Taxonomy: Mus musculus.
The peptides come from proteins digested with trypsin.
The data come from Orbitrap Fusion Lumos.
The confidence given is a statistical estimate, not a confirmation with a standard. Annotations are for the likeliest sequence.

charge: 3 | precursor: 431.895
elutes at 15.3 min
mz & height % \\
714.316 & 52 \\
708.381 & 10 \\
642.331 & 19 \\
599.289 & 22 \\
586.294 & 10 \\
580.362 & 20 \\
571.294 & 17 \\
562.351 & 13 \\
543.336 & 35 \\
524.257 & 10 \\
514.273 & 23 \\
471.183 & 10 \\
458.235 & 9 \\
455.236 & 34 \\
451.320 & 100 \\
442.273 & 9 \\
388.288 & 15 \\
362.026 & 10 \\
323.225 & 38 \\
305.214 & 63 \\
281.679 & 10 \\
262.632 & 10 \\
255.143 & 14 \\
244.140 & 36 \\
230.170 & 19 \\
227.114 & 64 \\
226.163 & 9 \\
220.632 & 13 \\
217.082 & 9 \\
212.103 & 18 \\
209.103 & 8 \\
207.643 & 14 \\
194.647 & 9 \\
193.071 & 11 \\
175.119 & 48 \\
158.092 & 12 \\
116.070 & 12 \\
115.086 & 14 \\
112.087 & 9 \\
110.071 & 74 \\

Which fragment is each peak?
451.320 (y1); 227.114 (b2-17); 305.214 (intact tag); 714.316 (b7); 244.140 (b2); 455.236 (b4); 599.289 (b6); 580.362 (y2); 212.103 (int. PN); 571.294 (a6); 562.351 (y2-18); 471.183 (int. PNSGD); 281.679 (y2-18^2+); 262.632 (b5-18^2+); 524.257 (b5-18); 112.087 (immonium R-17); 226.163 (y1^2+)

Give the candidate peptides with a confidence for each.
SRPNSGDEK[TMTpro]
Estimated confidence: 99%
Close rivals: n/a